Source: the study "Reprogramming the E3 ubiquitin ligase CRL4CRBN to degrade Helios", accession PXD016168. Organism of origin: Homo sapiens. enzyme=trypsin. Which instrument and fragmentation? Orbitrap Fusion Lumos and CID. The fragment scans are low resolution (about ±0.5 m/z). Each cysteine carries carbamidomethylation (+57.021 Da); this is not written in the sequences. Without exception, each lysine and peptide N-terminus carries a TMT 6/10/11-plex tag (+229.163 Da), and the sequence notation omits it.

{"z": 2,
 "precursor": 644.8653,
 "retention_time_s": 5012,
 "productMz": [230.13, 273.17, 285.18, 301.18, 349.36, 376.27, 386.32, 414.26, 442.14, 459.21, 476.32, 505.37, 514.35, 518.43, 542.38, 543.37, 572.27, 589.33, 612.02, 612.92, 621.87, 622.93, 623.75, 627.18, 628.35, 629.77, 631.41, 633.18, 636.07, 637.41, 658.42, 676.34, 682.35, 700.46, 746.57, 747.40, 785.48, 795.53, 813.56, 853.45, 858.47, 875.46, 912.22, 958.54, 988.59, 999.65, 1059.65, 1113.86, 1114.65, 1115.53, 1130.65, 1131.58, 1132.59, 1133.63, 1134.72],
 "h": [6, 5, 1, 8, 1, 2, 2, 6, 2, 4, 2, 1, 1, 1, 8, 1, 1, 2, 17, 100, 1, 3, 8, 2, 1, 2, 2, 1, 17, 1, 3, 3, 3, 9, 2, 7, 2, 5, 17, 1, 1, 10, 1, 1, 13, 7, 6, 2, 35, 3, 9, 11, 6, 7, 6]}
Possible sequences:
1. ALQASLWDR (prob. 99%)
Modified residues: only the fixed ones; Chemical formula: C55[13C]4H94N15[15N]O16; Precursor error: +1.7 ppm; Bonds covered: 8 of 8; Protein match: Rhomboid-related protein 4 (RHBDD1, Q8TEB9); Protein positions: 277-285
Fragment assignments:
301.18 b1
386.32 a2
414.26 b2
459.21 y3-NH3
542.38 b3
543.37 b3 isotope
589.33 y4
636.07 precursor-H2O²⁺
658.42 y5-H2O
676.34 y5
682.35 b5-H2O
700.46 b5
747.40 y6
795.53 b6-H2O
813.56 b6
875.46 y7
988.59 y8
999.65 b7
1114.65 b8
1115.53 b8 isotope